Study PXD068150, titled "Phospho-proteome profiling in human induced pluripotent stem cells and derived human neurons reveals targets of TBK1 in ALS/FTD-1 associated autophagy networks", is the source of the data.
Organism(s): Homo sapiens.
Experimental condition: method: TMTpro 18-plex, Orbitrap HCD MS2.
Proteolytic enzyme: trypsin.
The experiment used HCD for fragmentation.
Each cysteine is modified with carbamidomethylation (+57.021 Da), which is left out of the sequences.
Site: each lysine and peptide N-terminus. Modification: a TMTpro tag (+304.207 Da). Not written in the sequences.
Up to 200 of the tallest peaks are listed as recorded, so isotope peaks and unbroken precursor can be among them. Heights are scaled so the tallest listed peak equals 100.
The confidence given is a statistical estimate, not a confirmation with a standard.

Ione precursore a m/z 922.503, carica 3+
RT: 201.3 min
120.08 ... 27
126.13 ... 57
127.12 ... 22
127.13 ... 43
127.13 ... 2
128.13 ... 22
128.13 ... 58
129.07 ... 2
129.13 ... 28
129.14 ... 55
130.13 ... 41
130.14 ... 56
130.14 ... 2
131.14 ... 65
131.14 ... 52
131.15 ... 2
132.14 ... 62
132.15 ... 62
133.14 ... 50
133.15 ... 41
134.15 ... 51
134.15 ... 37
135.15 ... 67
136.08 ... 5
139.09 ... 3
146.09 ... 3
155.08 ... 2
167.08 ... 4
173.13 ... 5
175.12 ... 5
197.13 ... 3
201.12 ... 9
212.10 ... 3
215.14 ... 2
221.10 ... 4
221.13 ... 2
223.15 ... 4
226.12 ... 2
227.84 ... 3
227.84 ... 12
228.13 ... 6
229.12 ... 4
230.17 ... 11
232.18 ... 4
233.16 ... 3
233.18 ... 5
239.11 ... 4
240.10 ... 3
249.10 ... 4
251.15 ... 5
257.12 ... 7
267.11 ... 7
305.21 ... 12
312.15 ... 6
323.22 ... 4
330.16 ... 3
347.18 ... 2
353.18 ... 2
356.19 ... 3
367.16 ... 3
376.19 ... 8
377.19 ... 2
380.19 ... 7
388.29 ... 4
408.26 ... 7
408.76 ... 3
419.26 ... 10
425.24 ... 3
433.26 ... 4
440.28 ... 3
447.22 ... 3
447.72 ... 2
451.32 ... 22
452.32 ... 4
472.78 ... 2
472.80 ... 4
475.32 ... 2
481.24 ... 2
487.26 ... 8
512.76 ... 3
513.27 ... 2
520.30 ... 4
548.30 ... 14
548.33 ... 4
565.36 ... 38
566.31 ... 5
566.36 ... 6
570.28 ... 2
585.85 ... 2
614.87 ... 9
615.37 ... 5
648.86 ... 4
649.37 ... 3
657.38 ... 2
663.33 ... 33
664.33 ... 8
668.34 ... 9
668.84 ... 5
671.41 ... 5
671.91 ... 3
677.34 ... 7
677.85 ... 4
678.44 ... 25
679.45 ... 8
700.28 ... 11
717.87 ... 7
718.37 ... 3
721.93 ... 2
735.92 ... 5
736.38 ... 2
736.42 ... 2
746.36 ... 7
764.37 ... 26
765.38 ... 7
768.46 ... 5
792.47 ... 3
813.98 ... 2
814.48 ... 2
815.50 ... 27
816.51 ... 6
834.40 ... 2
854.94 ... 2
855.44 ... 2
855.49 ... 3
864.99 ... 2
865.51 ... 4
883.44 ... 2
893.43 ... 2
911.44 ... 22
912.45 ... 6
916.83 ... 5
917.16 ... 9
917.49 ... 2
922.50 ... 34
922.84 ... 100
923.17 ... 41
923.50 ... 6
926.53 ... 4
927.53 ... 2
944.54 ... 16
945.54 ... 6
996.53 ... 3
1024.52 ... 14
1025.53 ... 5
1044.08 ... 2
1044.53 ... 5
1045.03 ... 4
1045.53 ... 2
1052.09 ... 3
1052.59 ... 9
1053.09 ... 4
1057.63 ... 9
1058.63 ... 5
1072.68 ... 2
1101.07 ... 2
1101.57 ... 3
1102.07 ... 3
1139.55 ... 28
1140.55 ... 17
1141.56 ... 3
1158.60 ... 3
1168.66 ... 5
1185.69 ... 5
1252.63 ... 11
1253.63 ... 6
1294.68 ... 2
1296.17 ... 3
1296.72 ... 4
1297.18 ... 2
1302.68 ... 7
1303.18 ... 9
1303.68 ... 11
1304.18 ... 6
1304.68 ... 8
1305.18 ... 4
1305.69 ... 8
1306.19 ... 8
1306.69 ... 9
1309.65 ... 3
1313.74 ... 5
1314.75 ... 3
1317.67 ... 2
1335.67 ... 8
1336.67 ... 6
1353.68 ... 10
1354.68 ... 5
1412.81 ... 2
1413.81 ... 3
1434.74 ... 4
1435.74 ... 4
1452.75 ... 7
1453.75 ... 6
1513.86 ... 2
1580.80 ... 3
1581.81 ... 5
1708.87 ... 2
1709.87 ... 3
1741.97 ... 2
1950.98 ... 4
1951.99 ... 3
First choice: NEN[+0.9840]TFLDLTVQQIEHLNK, 0.99
Formula: C110[13C]14H199N27[15N]4O39; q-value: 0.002; Organism: Homo sapiens; Order not fixed by the main ion series: none
Peaks accounted for:
120.08  imm(F)
126.13  reporter
127.12  reporter
127.13  reporter
127.13  reporter
128.13  reporter
128.13  reporter
129.13  reporter
129.14  reporter
130.13  reporter
130.14  reporter
130.14  reporter
131.14  reporter
131.14  reporter
131.15  reporter
132.14  reporter
132.15  reporter
133.14  reporter
133.15  reporter
134.15  reporter
134.15  reporter
135.15  reporter
173.13  internal TV-CO
197.13  internal LT-H2O
201.12  internal TV
215.14  internal LT
223.15  internal HL-CO
228.13  internal VQ
229.12  internal LD
239.11  internal EH-CO
249.10  internal EH-H2O
251.15  internal HL
257.12  internal QQ
267.11  internal EH
305.21  intact tag
312.15  internal DLT-H2O
330.16  internal DLT
356.19  internal VQQ
376.19  internal FLD
377.19  internal FLD iso1
380.19  internal IEH
408.26  y4^2+
408.76  y4^2+ iso1
419.26  b1
451.32  y1
452.32  y1 iso1
472.78  y5^2+
520.30  a2
548.30  b2
548.33  y2-NH3
565.36  y2
566.36  y2 iso1
648.86  y8-NH3^2+
649.37  y8-NH3^2+ iso1
657.38  y8^2+
663.33  b3
664.33  b3 iso1
678.44  y3
679.45  y3 iso1
736.38  a4
746.36  b4-H2O
764.37  b4
765.38  b4 iso1
813.98  y11^2+
814.48  y11^2+ iso1
815.50  y4
816.51  y4 iso1
883.44  a5
893.43  b5-H2O
911.44  b5
912.45  b5 iso1
916.83  parent-NH3^3+
917.16  parent-NH3^3+ iso1
917.49  parent-NH3^3+ iso2
922.50  parent^3+
922.84  parent^3+ iso1
923.17  parent^3+ iso2
923.50  parent^3+ iso3
926.53  y5-H2O
927.53  y5-H2O iso1
944.54  y5
945.54  y5 iso1
996.53  a6
1024.52  b6
1025.53  b6 iso1
1044.53  b15^2+
1045.03  b15^2+ iso1
1045.53  b15^2+ iso2
1052.09  y15^2+
1057.63  y6
1058.63  y6 iso1
1101.07  b16^2+
1101.57  b16^2+ iso1
1102.07  b16^2+ iso2
1139.55  b7
1140.55  b7 iso1
1141.56  b7 iso2
1168.66  y7-NH3
1185.69  y7
1252.63  b8
1253.63  b8 iso1
1296.72  y8-NH3
1313.74  y8
1314.75  y8 iso1
1335.67  b9-H2O
1336.67  b9-H2O iso1
1353.68  b9
1354.68  b9 iso1
1412.81  y9
1413.81  y9 iso1
1434.74  b10-H2O
1435.74  b10-H2O iso1
1452.75  b10
1453.75  b10 iso1
1513.86  y10
1580.80  b11
1581.81  b11 iso1
1708.87  b12
1709.87  b12 iso1
1741.97  y12
1950.98  b14
1951.99  b14 iso1